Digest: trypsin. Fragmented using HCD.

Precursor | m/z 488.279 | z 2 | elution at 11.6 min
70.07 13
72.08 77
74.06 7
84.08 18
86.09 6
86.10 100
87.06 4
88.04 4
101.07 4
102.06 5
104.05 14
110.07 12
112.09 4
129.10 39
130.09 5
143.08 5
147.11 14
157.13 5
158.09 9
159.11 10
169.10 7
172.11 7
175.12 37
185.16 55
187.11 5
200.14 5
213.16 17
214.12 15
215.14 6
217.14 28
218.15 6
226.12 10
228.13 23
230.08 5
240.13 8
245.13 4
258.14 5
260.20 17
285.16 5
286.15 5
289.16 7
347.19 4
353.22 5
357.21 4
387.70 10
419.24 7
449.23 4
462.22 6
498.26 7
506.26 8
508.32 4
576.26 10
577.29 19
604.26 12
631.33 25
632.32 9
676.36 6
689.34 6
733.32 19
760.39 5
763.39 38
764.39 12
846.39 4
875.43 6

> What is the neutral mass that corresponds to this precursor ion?
With 1.00728 as the proton mass, (m/z − 1.00728) × 2 = 974.543 Da.

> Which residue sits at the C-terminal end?
K, lysine.

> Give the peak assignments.
147.11	y1 +K
449.23	y5
506.26	y6 +G
577.29	y7 +A
676.36	y8 +V
763.39	y9 +S
213.16	b2 +IV
129.10	y1-H2O
130.09	y1-NH3
185.16	a2
228.13	int. VAG
240.13	int. SVA-H2O
258.14	int. SVA
357.21	int. VSVA
72.08	imm. V
74.06	imm. T
84.08	imm. K-NH3
86.10	imm. L/I

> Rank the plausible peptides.
IVSVAGGGTSK [0.99]
Probably co-isolated: VNALNDEAK, 2+, precursor 487.25. Ions: b2 214.12, y2 218.15, b3 285.16, y3 347.19, y4 462.22, y5 576.26, y6 689.34